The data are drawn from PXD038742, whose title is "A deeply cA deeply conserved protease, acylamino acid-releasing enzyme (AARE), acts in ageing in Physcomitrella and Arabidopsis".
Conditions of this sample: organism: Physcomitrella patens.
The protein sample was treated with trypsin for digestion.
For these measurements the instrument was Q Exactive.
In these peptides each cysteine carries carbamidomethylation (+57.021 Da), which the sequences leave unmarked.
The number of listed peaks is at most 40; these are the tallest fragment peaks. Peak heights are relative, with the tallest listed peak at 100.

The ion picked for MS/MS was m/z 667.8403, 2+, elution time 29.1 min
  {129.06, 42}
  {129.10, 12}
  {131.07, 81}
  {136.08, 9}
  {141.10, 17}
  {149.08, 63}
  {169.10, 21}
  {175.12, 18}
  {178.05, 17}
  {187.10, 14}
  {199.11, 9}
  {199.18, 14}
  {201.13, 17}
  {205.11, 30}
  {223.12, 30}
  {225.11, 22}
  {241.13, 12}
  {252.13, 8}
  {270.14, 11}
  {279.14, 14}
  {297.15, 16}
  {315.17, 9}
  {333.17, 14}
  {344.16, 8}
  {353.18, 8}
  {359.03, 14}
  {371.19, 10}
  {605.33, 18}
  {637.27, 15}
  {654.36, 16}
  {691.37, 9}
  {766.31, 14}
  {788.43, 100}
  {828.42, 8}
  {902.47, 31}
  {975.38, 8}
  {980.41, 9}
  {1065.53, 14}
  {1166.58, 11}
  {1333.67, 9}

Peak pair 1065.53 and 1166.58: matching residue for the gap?
Subtraction gives 101.05, which matches the residue mass of threonine (T) (101.05).

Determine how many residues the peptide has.
The peptide is 13 residues long.

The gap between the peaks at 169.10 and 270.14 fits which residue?
The step is 101.04; threonine (T) has residue mass 101.05 and matches it.

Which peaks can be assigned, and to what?
175.12 y1 | 691.37 y7 | 788.43 y8 | 902.47 y9 | 1065.53 y10 | 1166.58 y11 | 169.10 b2 | 270.14 b3 | 252.13 b3-H2O | 141.10 a2 | 136.08 imm Y

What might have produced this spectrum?
APTYNPSGTVTAR (prob. 99%)

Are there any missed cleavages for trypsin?
No.

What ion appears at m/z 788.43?
The signal at m/z 788.43 corresponds to y8, namely the last 8 residues (PSGTVTAR), charge 1+.

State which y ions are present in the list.
y1, y7, y8, y9, y10 and y11.